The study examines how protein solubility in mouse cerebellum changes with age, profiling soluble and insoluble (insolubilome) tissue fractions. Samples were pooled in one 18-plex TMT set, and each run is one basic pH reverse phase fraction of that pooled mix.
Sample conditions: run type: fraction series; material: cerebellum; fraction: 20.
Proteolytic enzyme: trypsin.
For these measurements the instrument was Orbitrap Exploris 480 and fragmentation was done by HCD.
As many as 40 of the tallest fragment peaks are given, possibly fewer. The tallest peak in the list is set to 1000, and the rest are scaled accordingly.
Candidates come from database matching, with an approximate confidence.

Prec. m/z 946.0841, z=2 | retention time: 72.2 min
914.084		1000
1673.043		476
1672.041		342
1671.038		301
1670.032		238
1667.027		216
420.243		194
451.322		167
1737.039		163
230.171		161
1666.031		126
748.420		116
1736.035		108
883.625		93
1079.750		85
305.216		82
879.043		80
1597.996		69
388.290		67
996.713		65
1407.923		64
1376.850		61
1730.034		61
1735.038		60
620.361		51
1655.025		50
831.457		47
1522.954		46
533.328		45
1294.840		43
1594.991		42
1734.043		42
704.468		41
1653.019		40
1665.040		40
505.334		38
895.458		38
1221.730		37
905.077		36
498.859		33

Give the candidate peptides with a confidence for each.
[TMTpro]-DLSQM[Oxidation]LK[TMTpro]K[TMTpro] - 0.99

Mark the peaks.
451.322 -> y(1), 883.625 -> y(2), 996.713 -> y(3), 420.243 -> b(1), 533.328 -> b(2), 620.361 -> b(3), 748.420 -> b(4), 895.458 -> b(5), 1079.750 -> y(4)-CH4SO, 1294.840 -> y(6)-CH4SO, 1407.923 -> y(7)-CH4SO, 831.457 -> b(5)-CH4SO, 1376.850 -> b(7)-CH4SO, 505.334 -> a(2), 914.084 -> p-CH4SO^2, 305.216 -> tag ion

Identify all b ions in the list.
b1, b2, b3, b4 and b5.